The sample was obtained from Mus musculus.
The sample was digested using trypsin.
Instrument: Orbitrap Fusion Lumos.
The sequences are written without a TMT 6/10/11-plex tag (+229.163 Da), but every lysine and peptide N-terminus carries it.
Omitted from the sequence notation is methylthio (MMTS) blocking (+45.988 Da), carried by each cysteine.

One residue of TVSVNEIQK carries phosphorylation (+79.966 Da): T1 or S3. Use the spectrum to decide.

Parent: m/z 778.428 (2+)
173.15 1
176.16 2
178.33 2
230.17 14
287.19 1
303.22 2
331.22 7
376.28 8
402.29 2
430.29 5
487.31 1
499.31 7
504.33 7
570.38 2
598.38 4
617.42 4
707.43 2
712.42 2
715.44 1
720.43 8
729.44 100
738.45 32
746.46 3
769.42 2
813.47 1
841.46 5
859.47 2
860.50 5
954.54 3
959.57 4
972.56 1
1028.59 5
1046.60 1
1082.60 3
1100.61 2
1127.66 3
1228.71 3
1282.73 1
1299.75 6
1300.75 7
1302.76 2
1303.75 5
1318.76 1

Site = S3; peptide = TVS[Phospho]VNEIQK. Ion evidence (b1 at 331.22 and b2 at 430.29) fits S3, not T1.

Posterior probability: 99%
Fragment ions: {"230.17": "whole tag", "303.22": "a1", "331.22": "b1", "376.28": "y1", "402.29": "a2", "430.29": "b2", "487.31": "y2-NH3", "499.31": "b3-H3PO4", "504.33": "y2", "598.38": "b4-H3PO4", "617.42": "y3", "712.42": "b5-H3PO4", "729.44": "prec-H3PO4^2", "746.46": "y4", "769.42": "prec-H2O^2", "841.46": "b6-H3PO4", "860.50": "y5", "954.54": "b7-H3PO4", "959.57": "y6", "1028.59": "y7-H3PO4", "1082.60": "b8-H3PO4", "1127.66": "y8-H3PO4"}